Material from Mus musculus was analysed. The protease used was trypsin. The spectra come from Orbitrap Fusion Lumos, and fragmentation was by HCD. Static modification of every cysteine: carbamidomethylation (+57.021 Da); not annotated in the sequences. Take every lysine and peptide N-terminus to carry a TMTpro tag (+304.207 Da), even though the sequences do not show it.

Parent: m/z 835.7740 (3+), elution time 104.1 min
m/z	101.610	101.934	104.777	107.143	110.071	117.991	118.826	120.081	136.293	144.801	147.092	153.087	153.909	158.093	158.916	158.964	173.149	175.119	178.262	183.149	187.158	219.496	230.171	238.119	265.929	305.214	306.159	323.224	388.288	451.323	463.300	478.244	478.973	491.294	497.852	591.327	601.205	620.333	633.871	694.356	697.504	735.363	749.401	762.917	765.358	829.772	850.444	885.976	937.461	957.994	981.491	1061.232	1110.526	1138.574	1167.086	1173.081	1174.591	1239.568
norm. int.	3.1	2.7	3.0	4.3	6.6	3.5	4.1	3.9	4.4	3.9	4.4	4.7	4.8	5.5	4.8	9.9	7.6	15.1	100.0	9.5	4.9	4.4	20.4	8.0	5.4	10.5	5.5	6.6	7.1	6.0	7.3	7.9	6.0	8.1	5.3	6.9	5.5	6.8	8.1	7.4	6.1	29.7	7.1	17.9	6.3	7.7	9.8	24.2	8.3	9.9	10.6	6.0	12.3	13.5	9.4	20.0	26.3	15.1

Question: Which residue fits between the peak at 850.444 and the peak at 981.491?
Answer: The gap equals 131.047 and corresponds to methionine (M), which has a residue mass of 131.040.

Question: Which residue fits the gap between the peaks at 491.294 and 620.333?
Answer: The separation is 129.039, consistent with glutamate (E) at residue mass 129.043.

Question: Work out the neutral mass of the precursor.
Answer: That works out to 2504.300 Da: (m/z − 1.00728) × 3.

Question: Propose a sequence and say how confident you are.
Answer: WEDVKEEMTSALATMR (99%)

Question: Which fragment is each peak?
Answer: [(158.093, "y1-NH3"), (175.119, "y1"), (305.214, "whole tag"), (306.159, "y2"), (463.300, "a1"), (478.244, "y4"), (491.294, "b1"), (591.327, "y5"), (620.333, "b2"), (633.871, "b5 2+"), (735.363, "b3"), (749.401, "y7"), (762.917, "b7 2+"), (829.772, "precursor-H2O 3+"), (850.444, "y8"), (885.976, "y13 2+"), (957.994, "b11 2+"), (981.491, "y9"), (1110.526, "y10"), (1239.568, "y11")]

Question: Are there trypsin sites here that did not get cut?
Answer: Missed cleavages: 1; C-terminal to K5.

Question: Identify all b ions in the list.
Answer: b1, b2, b3, b5, b7 and b11.

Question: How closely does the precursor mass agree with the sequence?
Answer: A theoretical m/z of 835.7706 puts the error at +4.0 ppm.